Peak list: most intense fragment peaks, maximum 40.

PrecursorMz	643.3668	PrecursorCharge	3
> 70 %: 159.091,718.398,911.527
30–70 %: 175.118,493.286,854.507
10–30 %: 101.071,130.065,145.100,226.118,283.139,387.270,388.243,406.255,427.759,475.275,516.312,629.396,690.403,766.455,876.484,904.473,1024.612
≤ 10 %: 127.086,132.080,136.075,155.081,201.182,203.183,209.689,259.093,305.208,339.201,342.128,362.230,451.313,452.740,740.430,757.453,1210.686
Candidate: [iTRAQ8plex]-TSPQWLGPQIEVIR
Match confidence: 99%
Matched intensity: 80%
Annotated peaks:
ion	m/z
immonium W	159.09
y8	911.53
b4	718.40
y7	854.51
b2	493.29
y1	175.12
int(PQ)	226.12
y9	1024.61
b5	904.47
y5	629.40
b2-H2O	475.28
y4	516.31
immonium Q	101.07
a5	876.48
b1	406.26
a4	690.40
int(GPQ)	283.14
y7^2+	427.76
y3	387.27
y6	757.45
int(PQI)	339.20
int(GP-CO)	127.09
y6-NH3	740.43
int(GP)	155.08
y10	1210.69

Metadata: Organism: Triticum aestivum. Near-isogenic wheat lines differing at the drought tolerance QTL qDSI.4B.1 on chromosome 4BS (tolerant versus susceptible isolines) were grown under well-watered or drought stress conditions, and flag leaves were sampled 7 days after anthesis. Leaf proteomes were compared by iTRAQ 8-plex labelling to find proteins behind the tolerance, with three biological replicates. Experimental condition: strain: near-isogenic line pair qDSI.4B.1-8; material: flag leaf; time: 7 days after anthesis; fraction: 8. Digestion was done with trypsin. Mass spectrometer: Q Exactive HF.